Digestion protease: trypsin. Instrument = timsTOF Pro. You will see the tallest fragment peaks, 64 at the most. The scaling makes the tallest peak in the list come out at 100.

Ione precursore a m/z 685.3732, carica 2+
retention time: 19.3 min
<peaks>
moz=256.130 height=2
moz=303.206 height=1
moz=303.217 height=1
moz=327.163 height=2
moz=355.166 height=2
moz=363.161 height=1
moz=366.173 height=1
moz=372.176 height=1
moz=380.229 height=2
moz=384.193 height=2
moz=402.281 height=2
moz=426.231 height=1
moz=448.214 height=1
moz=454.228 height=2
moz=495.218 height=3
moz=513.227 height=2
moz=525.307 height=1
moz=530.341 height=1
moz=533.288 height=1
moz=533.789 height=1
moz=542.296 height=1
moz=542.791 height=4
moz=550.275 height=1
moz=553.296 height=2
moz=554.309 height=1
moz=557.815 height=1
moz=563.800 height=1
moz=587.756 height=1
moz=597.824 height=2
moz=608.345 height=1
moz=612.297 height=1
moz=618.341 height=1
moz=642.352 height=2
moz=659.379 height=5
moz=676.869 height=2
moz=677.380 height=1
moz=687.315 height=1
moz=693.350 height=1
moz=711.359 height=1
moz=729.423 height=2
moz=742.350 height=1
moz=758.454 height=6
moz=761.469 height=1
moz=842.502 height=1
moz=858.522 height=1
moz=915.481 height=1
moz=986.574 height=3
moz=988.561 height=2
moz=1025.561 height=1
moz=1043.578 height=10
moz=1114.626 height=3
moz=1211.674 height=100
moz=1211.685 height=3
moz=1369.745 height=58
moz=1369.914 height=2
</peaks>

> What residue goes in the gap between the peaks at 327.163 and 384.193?
The spacing comes out at 57.030. That corresponds to glycine (G), residue mass 57.021.

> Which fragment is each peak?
{"303.22": "y2 +RK", "402.28": "y3 +V", "530.34": "y4 +Q", "659.38": "y5 +E", "758.45": "y6 +V", "986.57": "y8 +EV", "1043.58": "y9 +G", "1114.63": "y10 +A", "557.82": "y10++", "1211.67": "y11 +P", "256.13": "b3 +SAP", "327.16": "b4 +A", "384.19": "b5 +G", "513.23": "b6 +E", "612.30": "b7 +V", "711.36": "b8 +V", "642.35": "y5-NH3", "1025.56": "y9-H2O", "597.82": "y11-NH3++", "366.17": "b5-H2O", "495.22": "b6-H2O", "693.35": "b8-H2O", "676.87": "p-NH3++", "1369.75": "p", "454.23": "internal PAGEV", "553.30": "internal PAGEVV"}

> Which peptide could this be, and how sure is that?
  SAPAGEVVEQVRK [0.99]

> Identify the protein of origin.
tRNA 2-methylthioadenosine synthase-like protein (CCNA_03798, A0A0H3CEE4), residues 187 to 199.